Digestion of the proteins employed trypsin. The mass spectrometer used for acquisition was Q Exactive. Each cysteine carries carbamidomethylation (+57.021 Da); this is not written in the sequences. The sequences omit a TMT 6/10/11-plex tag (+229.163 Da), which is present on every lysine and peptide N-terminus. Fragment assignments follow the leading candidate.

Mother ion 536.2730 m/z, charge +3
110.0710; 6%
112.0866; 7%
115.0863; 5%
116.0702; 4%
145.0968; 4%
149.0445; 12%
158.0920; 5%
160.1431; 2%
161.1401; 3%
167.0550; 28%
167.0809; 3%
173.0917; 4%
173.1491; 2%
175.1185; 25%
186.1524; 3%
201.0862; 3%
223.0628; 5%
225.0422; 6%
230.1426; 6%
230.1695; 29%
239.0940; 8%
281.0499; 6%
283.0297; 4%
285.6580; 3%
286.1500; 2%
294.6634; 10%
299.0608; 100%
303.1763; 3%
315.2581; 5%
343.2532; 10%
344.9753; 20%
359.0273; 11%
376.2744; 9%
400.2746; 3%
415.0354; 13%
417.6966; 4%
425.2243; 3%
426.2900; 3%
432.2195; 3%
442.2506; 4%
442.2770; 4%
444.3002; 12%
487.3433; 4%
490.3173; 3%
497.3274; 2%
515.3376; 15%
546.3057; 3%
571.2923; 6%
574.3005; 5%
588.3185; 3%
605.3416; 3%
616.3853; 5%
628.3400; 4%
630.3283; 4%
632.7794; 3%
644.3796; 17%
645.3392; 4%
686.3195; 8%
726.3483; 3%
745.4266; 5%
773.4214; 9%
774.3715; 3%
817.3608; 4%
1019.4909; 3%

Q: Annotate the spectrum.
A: cleaved tag 230.17; y1 175.12; b4 644.38; b3 515.34; b2 444.30; b1 343.25; y4²⁺ 294.66; b5 773.42; y5-NH3 686.32; immonium R-NH3 112.09; y3²⁺ 230.14; y4-NH3 571.29; y1-NH3 158.09; a4 616.39; a1 315.26; a5 745.43; y6-NH3 817.36; y6²⁺ 417.70; y3-NH3 442.25; a3 487.34; y10²⁺ 632.78; b2-H2O 426.29; y4-H2O²⁺ 285.66; y4 588.32; b7 1019.49; y4-NH3²⁺ 286.15; b3-H2O 497.33

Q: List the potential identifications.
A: LTAEEMDEQRR (secure)

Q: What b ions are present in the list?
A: b1, b2, b3, b4, b5 and b7.

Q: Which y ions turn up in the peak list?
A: y1, y3, y4, y6 and y10.